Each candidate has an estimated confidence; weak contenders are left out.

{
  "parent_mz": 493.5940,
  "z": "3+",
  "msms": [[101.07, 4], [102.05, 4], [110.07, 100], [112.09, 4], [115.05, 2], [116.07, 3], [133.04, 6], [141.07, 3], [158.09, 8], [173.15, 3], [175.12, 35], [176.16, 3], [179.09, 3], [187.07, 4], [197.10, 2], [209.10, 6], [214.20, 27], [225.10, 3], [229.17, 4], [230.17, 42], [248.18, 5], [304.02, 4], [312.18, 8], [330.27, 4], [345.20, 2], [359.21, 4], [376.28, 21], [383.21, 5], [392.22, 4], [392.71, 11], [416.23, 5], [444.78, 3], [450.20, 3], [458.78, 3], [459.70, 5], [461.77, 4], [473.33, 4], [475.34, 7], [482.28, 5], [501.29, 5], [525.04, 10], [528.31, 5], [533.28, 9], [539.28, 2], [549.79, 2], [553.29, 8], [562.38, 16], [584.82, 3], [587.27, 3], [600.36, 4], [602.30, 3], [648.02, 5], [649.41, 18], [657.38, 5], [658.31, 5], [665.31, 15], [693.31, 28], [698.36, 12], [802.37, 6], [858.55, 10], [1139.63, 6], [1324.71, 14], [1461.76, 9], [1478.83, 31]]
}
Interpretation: (tmt)-ESSC(cam)HSSVK(tmt)
Confidence: firm, 99%
Close rivals: none
Elemental formula: C55[13C]8H105N15[15N]2O21S
Monoisotopic mass: 1477.7601 Da
Precursor mass error: +0.1 ppm
Organism: Homo sapiens
Neutral mass: 1477.760 Da
Fragment matches: 110.07 H immonium | 230.17 intact tag | 693.31 b4 | 376.28 y1 | 649.41 y4 | 562.38 y3 | 665.31 a4 | 533.28 b3 | 475.34 y2 | 133.04 C(cam) immonium | 102.05 E immonium | 359.21 b1 | 450.20 b6-H2O(2+)

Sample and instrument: The sample was taken from Homo sapiens. The sample: material: esophageal biopsy; multiplexed: Barrett's esophagus, paired adjacent normal and non-Barrett's control biopsies. Digestion was done with trypsin. The data come from Q Exactive HF-X. Fragment peaks have been charge-reduced to 1+ wherever their charge could be determined.